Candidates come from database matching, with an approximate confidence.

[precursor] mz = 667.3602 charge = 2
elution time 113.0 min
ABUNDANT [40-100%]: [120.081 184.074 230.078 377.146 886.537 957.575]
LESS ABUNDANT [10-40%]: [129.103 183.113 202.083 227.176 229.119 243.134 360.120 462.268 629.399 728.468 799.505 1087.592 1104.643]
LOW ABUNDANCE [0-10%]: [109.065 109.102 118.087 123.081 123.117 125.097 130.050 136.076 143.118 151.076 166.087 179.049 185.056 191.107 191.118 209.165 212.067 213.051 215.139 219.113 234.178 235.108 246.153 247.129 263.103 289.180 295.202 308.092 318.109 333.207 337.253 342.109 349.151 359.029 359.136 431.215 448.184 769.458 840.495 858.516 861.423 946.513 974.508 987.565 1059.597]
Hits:
1) NDFASAVRILEV (high)
PTMs: none | Chemical formula: C59H96N16O19 | Mass error: +1.6 ppm | Matched intensity: 67% | Bond coverage: 10 of 11 | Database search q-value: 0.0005 | From protein: Cytochrome c oxidase subunit 5A, mitochondrial (Cox5a, P12787) | Position in protein: 96-107 | Species: Mus musculus | Order not shown by the fragments: N1-D2
Labelled peaks: 230.078 -> b2, 377.146 -> b3, 120.081 -> F immonium, 886.537 -> y8, 957.575 -> y9, 229.119 -> y2-H2O, 1104.643 -> y10, 202.083 -> a2, 728.468 -> y6, 227.176 -> IL internal, 799.505 -> y7, 629.399 -> y5, 360.120 -> b3-NH3, 1087.592 -> b10, 243.134 -> LE internal, 861.423 -> b8, 974.508 -> b9, 359.136 -> b3-H2O, 448.184 -> b4, 247.129 -> y2, 212.067 -> b2-H2O, 1059.597 -> a10, 118.087 -> y1, 431.215 -> b8++, 235.108 -> DF-CO internal, 191.118 -> FA-CO internal, 219.113 -> FA internal, 213.051 -> b2-NH3, 215.139 -> LE-CO internal, 263.103 -> DF internal, 349.151 -> a3, 946.513 -> a9

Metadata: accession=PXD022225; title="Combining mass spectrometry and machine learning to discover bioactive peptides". The sample under study is from Mus musculus. Digestion protocol: none (no protease). Fragmentation used: HCD.